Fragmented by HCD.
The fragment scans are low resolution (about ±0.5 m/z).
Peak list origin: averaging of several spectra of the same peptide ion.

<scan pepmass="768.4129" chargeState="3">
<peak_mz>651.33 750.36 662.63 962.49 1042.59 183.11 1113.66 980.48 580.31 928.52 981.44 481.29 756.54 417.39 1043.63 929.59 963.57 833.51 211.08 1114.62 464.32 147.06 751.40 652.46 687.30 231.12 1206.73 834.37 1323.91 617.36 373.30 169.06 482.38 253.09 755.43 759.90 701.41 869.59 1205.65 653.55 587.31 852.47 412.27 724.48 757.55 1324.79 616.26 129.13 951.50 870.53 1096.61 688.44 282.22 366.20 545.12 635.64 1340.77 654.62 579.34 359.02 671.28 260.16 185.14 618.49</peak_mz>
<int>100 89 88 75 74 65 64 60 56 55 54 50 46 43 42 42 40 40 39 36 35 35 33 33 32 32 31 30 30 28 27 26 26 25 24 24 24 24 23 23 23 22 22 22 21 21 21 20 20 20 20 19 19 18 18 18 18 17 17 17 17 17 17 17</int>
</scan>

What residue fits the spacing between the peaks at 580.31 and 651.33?
The gap comes to 71.02. The residue that fits is alanine (A), residue mass 71.04.

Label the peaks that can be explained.
651.33: b6 | 750.36: b7 | 662.63: y13^2 | 962.49: b9-18 | 1042.59: y10 | 1113.66: y11 | 980.48: b9 | 580.31: b5 | 928.52: y9 | 481.29: b4 | 756.54: y7 | 1043.63: y10 isotope | 929.59: y9 isotope | 963.57: b9-18 isotope | 1114.62: y11 isotope | 147.06: y1 | 751.40: b7 isotope | 652.46: b6 isotope | 1323.91: y13 | 373.30: y3 | 253.09: b2 | 757.55: y7 isotope | 1324.79: y13 isotope | 129.13: y1-18 | 1096.61: y11-17 | 366.20: b3 | 260.16: y2

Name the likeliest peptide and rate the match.
DHLDVAVTEPLANGDGLNVLIK (prob. 99%)

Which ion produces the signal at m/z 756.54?
The ion at m/z 756.54 is y7, corresponding to the last 7 residues (GLNVLIK), charge 1+.

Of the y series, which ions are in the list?
y1, y2, y3, y7, y9, y10, y11 and y13.

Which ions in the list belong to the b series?
b2, b3, b4, b5, b6, b7 and b9.

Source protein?
23S rRNA 5-hydroxycytidine C2501 synthase (rlhA, P76104), residues 330 to 351.